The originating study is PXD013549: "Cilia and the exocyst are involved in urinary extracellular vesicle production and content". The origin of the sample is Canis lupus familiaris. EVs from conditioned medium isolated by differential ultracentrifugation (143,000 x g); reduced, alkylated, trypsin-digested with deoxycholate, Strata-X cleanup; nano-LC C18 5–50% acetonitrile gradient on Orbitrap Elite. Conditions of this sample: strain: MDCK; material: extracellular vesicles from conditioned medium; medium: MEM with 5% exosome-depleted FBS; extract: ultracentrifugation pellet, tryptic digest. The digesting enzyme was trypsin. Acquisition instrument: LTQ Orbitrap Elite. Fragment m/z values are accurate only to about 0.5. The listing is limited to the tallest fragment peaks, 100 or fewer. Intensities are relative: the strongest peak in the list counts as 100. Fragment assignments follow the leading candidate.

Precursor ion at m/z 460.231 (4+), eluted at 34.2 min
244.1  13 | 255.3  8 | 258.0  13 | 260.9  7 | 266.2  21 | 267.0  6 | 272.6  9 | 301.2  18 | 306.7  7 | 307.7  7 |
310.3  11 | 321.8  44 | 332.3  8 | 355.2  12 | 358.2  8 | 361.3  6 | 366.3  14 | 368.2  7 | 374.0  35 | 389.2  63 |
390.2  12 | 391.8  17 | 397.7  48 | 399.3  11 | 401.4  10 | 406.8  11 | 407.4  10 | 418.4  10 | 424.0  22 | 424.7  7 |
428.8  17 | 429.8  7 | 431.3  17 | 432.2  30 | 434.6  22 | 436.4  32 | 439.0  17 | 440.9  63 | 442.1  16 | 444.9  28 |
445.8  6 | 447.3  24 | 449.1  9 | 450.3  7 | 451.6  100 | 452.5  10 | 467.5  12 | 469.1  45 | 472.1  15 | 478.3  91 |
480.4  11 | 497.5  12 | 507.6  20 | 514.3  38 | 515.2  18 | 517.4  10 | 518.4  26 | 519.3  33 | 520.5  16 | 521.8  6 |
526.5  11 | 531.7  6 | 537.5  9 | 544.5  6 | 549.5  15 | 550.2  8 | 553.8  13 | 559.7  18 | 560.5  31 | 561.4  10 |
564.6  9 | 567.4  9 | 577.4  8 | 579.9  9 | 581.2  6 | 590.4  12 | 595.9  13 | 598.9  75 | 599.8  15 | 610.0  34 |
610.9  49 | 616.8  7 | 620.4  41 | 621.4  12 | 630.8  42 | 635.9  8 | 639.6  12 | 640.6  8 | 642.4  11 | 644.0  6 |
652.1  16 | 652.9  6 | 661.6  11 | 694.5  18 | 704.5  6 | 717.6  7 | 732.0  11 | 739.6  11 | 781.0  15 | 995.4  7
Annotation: y3 +VDK 361.3, y4 +A 432.2, y5 +S 519.3, y6 +T 620.4, y10²⁺ 521.8, y11²⁺ +G 550.2, y12²⁺ +P 598.9, b3 +(cam)-RYH 514.3, b4 +Q 642.4, b4²⁺ 321.8, b7²⁺ +PGH 467.5, b9²⁺ +EG 560.5, b9³⁺ 374.0, b10²⁺ +V 610.0, b11³⁺ +T 440.9, y2-H2O 244.1, y5 M+1 520.5, y6 M+1 621.4
Matches: {"(cam)-RYHQPGHEGVTSAVDK": 0.50, "RYH(cam)QPGHEGVTSAVDK": 0.20, "other": 0.30}
Too few site-determining ions to place the modification firmly.